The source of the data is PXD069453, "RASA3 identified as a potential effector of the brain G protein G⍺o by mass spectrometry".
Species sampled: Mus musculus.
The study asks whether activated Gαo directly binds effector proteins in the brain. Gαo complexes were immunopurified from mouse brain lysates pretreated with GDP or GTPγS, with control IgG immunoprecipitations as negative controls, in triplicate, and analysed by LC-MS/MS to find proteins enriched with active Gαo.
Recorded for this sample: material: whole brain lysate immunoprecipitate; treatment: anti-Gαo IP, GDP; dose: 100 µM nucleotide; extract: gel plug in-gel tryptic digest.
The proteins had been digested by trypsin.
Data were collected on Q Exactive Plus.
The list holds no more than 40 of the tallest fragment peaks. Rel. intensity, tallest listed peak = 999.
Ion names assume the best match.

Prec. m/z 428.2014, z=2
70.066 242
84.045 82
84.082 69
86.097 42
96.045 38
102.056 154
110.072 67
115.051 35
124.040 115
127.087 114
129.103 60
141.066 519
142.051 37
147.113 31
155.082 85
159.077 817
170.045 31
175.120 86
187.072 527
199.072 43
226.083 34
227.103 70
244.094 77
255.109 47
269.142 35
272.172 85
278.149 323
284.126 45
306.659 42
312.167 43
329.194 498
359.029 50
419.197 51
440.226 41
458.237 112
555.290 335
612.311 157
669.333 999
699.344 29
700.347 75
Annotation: 555.290 y5, 278.149 y5^2, 70.066 imm(P), 612.311 y6, 102.056 imm(E), 458.237 y4, 175.120 y1, 84.045 imm(E-H2O), 244.094 b2, 419.197 prec-H2O^2, 284.126 internal-GPE, 306.659 y6^2, 440.226 y4-H2O, 269.142 y5-H2O^2, 226.083 b2-H2O
Proposed sequence: QDGPGPER, probability 90%
Modified residues: none; Chemical formula: C34H54N12O14; Calculated mass: 854.3882 Da; Precursor mass error: +0.0 ppm; Explained intensity: 29%; Protein match: Myogenesis-regulating glycosidase (Myorg, Q69ZQ1); Location: 566-573; Protein's organism: Mus musculus